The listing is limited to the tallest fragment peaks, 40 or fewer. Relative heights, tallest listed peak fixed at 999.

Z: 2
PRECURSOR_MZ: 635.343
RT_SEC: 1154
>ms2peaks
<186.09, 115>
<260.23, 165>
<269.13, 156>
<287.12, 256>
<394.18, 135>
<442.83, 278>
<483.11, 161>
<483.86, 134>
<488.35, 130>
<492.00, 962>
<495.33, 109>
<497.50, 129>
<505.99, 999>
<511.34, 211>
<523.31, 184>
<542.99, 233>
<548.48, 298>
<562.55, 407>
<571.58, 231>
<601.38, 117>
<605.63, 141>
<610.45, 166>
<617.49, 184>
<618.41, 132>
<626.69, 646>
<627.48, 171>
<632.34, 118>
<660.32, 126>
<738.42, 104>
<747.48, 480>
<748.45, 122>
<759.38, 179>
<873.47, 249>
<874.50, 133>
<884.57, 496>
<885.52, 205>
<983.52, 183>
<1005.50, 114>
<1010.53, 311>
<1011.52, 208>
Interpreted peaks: no assignments
Likeliest peptide: unassigned
Measured neutral mass: 1268.671 Da

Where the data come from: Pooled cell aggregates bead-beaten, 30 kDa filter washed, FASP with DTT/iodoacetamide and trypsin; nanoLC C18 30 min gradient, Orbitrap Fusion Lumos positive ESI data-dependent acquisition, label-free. The sample: organism: enrichment culture (Acetobacterium wieringae and Comamonas sp.); material: cells; medium: H2/bicarbonate minimal medium; treatment: no isoprene; time: 10 days. Peptides were generated by digestion with trypsin. Acquisition: HCD on Orbitrap Fusion Lumos. Fragment m/z values are accurate only to about 0.5.